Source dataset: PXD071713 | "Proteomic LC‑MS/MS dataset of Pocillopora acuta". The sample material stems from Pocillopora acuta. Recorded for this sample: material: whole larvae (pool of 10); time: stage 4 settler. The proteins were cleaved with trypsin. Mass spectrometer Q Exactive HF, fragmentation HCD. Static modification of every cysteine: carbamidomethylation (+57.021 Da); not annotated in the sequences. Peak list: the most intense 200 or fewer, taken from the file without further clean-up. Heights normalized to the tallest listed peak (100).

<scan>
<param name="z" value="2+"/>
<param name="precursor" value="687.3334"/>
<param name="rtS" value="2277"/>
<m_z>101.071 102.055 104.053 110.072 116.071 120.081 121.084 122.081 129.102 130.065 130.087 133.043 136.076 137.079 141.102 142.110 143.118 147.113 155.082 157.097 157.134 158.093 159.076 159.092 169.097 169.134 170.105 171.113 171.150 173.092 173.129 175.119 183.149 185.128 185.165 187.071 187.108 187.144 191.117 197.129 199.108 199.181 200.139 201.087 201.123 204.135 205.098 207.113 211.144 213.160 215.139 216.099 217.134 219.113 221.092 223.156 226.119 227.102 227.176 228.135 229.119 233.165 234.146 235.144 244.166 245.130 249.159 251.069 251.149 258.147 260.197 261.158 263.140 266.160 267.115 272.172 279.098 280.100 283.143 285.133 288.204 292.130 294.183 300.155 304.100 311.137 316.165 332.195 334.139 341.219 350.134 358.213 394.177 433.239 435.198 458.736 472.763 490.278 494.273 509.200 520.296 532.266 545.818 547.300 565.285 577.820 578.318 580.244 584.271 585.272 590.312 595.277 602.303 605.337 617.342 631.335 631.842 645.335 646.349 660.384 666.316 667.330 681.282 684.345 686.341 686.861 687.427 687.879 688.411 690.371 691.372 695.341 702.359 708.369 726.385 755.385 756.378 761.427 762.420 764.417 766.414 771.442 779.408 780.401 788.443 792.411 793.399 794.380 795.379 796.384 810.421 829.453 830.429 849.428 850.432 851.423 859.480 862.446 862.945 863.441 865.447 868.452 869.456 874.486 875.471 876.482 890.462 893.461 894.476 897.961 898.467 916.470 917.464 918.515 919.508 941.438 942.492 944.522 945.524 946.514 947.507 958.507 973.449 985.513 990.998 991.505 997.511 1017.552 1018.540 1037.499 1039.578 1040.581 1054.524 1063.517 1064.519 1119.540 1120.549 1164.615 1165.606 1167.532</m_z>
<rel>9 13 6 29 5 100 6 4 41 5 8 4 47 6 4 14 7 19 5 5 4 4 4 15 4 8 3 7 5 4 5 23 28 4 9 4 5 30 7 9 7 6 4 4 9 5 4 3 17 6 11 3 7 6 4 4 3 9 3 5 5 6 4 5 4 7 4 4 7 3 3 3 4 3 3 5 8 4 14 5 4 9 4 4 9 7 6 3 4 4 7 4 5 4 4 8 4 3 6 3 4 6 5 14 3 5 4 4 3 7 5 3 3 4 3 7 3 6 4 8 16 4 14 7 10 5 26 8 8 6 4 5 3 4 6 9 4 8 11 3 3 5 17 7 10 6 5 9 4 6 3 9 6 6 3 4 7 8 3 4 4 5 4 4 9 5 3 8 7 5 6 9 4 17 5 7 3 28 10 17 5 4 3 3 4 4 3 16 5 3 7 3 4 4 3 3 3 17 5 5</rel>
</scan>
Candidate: FYFHLGDAFTR 98%
Modifications: none | Calculated mass: 1372.6564 Da | Precursor mass error: -3.0 ppm | Bond coverage: 6 of 10 | Precursor neutral mass: 1372.652 Da | Residues the ladder does not order: F1-Y2, G6-D7, A8-T10
Peak labels:
110.072: H immonium
120.081: F immonium
121.084: F immonium isotope
136.076: Y immonium
137.079: Y immonium isotope
158.093: y1-NH3
175.119: y1
283.143: a2
311.137: b2
334.139: internal DAF
458.736: y8++
494.273: y4
532.266: y9++
595.277: b4
666.316: y6
779.408: y7
916.470: y8
1063.517: y9
1064.519: y9 isotope
Probably mixed in: LPFASAQIGPAFR (2+), giving b2 211.144, b3 358.213, y4 490.278, y5 547.300, y6 660.384, y7 788.443, y8 859.480, y9 946.514, y10 1017.552, y11 1164.615